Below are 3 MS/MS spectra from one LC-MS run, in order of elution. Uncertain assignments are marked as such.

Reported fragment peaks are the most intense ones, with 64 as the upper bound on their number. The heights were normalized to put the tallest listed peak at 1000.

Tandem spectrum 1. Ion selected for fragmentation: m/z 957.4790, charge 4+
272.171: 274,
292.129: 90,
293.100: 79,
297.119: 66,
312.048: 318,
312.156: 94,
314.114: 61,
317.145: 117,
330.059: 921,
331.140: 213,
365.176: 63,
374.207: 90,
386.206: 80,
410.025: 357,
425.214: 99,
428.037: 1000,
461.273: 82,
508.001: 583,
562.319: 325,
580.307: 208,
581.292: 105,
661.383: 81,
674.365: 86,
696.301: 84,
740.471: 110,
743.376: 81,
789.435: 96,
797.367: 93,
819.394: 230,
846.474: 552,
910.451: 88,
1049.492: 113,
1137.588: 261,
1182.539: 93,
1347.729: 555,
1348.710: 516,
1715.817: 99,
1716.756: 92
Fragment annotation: 461.27 (y4) | 562.32 (y5) | 661.38 (y6) | 789.44 (y8) | 846.47 (y9) | 1137.59 (y11) | 1347.73 (y13) | 674.37 (y13^2+) | 317.15 (b3) | 580.31 (b6-H2O) | 581.29 (b6-NH3) | 743.38 (b7-H2O) | 374.21 (int(PLY))
Likeliest peptide: TNTPLAYNDSDNGQNQIGLNFSLPLYQGGAVTSQVK with an M+2 precursor [45%]; else TNTPLAYNDSDN[+0.9840]GQNQIGLNFSLPLYQGGAVTSQVK with an M+1 precursor [10%]; else something else [45%]
The extra dalton could be deamidation or an isotope peak.

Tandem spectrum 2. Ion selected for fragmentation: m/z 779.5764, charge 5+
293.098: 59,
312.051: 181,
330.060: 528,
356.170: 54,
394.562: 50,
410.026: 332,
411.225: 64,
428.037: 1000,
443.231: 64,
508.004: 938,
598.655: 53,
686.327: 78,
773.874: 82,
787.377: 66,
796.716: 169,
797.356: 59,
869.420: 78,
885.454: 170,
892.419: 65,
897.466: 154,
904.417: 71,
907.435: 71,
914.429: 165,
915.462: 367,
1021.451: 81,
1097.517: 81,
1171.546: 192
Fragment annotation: 686.33 (y6) | 787.38 (y7) | 1171.55 (y10) | 885.45 (b7) | 443.23 (b7^2+)
Likeliest peptide: RLPELM[+15.9949]ELVGEDDILILTADHGC[+57.0215]DPTWTGTDHTR with an M+1 precursor [60%]; else something else [40%]

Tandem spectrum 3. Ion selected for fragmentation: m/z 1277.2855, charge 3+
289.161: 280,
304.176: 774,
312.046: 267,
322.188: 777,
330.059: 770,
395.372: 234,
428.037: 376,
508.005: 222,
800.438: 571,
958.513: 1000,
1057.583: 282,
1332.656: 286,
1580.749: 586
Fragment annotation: 800.44 (y7) | 958.51 (y9) | 1057.58 (y10) | 1332.66 (y12) | 1580.75 (y14) | 322.19 (b3) | 304.18 (b3-H2O)
Likeliest peptide: AIHPQYLAQQISHFADEDAIFTC[+57.0215]DVGTPTVWAAR with an M+1 precursor [50%]; else something else [50%]

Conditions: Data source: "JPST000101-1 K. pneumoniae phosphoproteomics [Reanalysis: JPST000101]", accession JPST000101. Source organism: Klebsiella pneumoniae. Phosphoproteomics of bacteria using a phosphopeptide enrichment protocol designed to identify over 1000 phosphopeptides from a single bacterial sample, used to define serine/threonine phosphorylation motifs. Conditions of this sample: extract: phosphopeptide enrichment. Protease: trypsin. MS used: TripleTOF 5600.